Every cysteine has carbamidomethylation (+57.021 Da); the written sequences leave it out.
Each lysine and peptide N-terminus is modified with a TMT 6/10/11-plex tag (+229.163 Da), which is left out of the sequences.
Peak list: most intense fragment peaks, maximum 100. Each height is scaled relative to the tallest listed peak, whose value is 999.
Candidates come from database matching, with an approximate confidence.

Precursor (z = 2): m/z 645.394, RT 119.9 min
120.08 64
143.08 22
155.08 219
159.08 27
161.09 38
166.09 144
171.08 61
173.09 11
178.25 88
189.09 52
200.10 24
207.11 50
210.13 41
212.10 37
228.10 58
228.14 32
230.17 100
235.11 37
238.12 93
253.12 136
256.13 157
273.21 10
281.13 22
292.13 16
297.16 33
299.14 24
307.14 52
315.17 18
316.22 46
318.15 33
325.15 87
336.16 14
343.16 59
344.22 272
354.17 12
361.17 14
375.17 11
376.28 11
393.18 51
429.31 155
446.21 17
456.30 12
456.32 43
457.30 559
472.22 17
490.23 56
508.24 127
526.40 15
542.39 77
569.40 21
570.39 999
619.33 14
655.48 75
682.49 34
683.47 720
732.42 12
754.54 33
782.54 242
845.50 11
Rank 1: NILIVPGTSF
Est. probability: 99%
Could also be: none found
Mods: only the fixed ones
Molecular formula: C58[13C]4H101N12[15N]O16
Calculated monoisotopic mass: 1288.7594 Da
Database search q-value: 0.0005
Source protein: Aminotransferase (Dhaf_2311, B8FTA8)
Location: 353-362
Species: Desulfitobacterium hafniense
Observed mass: 1288.773 Da
Cleavage: one end was not made by the enzyme
Residues whose order the peaks leave open: P6-G7
Identified fragments: 570.39: b3; 683.47: b4; 457.30: b2; 344.22: b1; 782.54: b5; 155.08: internal-PG; 256.13: internal-PGT; 429.31: a2; 166.09: y1; 253.12: y2; 508.24: y5; 230.17: intact tag; 238.12: internal-PGT-H2O; 542.39: a3; 655.48: a4; 120.08: immonium F; 171.08: internal-TS-H2O; 343.16: internal-PGTS; 490.23: y5-H2O; 189.09: internal-TS; 393.18: y4-H2O; 316.22: a1; 161.09: internal-TS-CO; 235.11: y2-H2O; 754.54: a5; 159.08: internal-GT; 336.16: y3-H2O; 354.17: y3

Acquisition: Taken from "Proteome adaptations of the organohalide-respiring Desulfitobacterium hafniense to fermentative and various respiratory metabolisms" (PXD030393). Derived from Desulfitobacterium hafniense DCB-2. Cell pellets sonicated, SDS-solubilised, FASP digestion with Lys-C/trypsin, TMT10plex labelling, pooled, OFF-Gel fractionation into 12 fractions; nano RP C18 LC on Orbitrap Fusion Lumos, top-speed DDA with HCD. Experimental condition: strain: DCB-2; material: cells; extract: OFF-Gel peptide fraction; fraction: 07. enzyme=trypsin. Data were collected with HCD fragmentation on Orbitrap Fusion Lumos.